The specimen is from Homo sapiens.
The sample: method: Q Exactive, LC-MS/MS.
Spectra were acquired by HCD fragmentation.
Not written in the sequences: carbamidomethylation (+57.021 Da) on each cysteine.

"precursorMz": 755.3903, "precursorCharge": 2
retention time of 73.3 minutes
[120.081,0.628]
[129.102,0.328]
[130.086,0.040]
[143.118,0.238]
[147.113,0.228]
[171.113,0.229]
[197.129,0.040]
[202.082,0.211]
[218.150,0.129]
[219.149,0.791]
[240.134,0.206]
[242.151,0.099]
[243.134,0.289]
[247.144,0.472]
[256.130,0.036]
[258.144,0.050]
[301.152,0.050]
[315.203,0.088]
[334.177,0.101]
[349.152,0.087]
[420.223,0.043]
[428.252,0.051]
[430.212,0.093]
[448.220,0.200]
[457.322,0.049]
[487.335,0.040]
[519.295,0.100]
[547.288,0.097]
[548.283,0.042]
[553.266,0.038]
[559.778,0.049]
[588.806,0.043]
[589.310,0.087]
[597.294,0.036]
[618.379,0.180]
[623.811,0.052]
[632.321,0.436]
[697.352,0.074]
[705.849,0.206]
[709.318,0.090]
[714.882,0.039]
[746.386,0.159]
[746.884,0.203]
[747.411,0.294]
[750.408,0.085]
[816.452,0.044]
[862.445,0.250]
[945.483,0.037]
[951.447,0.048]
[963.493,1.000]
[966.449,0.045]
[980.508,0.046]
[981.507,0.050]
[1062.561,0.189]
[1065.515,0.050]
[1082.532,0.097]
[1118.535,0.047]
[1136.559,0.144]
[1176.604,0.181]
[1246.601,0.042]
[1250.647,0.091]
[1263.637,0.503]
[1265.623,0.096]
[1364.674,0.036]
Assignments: y1 (147.113), y2 (218.150), y4 (487.335), y5 (618.379), y6 (747.411), y7 (862.445), y8 (963.493), y9 (1062.561), y10 (1176.604), y10 2+ (588.806), y11 (1263.637), y11 2+ (632.321), y12 2+ (705.849), b2 (247.144), b3 (334.177), b4 (448.220), b5 (547.288), y1-H2O (129.102), y1-NH3 (130.086), y8-H2O (945.483), y11-NH3 (1246.601), y11-NH3 2+ (623.811), b4-H2O (430.212), a2 (219.149), a4 (420.223), a5 (519.295), p-H2O 2+ (746.386), p-NH3 2+ (746.884), SN internal (202.082), SNV internal (301.152), FSN internal (349.152), F immonium (120.081)
Peptide call: VFSNVTDEMRIAK
Confidence: very high, 99%
Modified residues: none
Molecular formula: C65H108N18O21S
Calculated mass: 1508.7657 Da
Share of listed intensity explained: 73%
Organism: Homo sapiens
Observed mass: 1508.766 Da
Residues whose order the peaks leave open: R10-I11